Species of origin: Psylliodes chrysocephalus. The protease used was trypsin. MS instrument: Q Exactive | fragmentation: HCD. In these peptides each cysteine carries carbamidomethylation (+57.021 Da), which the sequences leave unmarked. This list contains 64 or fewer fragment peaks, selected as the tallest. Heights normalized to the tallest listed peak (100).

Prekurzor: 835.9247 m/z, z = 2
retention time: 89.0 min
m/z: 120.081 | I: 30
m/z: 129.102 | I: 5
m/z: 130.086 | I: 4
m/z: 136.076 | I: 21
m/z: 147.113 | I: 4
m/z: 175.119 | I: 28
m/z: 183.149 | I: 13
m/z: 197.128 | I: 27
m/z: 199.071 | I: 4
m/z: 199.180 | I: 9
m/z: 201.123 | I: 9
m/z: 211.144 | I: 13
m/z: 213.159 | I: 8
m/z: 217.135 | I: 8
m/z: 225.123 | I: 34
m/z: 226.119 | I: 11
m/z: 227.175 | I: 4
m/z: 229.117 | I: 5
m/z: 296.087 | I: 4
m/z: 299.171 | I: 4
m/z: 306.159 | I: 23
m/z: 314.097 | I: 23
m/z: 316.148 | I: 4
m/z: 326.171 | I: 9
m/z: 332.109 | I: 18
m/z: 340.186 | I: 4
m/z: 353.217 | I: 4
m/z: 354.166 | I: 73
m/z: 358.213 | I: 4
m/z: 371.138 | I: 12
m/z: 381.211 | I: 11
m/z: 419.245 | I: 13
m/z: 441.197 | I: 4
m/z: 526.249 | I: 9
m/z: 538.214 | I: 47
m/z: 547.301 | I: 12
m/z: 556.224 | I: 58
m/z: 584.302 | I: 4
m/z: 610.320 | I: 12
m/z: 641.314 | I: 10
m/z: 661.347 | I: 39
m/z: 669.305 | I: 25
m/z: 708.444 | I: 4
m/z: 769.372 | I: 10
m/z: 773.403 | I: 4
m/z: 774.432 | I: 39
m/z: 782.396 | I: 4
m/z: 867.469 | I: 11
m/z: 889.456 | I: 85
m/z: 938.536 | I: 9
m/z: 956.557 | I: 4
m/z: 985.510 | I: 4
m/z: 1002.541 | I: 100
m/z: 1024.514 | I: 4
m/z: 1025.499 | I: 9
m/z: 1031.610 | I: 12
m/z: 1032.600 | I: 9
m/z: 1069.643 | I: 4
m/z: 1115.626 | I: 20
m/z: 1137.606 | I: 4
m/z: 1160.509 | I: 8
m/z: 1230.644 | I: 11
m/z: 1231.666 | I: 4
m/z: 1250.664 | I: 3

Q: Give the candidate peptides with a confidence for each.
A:
#1 (-17.03)-QIESDILDLNQIMR [99%]

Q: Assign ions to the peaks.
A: [(175.119, "y1"), (197.128, "a2"), (199.180, "internal-IL-28"), (201.123, "internal-DI-28"), (225.123, "b2"), (227.175, "internal-IL"), (229.117, "internal-DI"), (306.159, "y2"), (314.097, "internal-ESD-18"), (316.148, "internal-SDI"), (326.171, "a3"), (332.109, "internal-ESD"), (354.166, "b3"), (419.245, "y3"), (441.197, "b4"), (538.214, "b5-18"), (547.301, "y4"), (556.224, "b5"), (641.314, "a6"), (661.347, "y5"), (669.305, "b6"), (774.432, "y6"), (782.396, "b7"), (889.456, "y7"), (985.510, "y8-17"), (1002.541, "y8"), (1115.626, "y9"), (1230.644, "y10")]

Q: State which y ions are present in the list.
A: y1, y2, y3, y4, y5, y6, y7, y8, y9 and y10.

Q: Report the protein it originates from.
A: t-SNARE coiled-coil homology domain-containing protein (PSYICH_LOCUS5797, A0A9P0CUS5), residues 179 to 192.

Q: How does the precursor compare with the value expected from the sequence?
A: Using the theoretical m/z of 835.9245, one obtains an error of +0.2 ppm.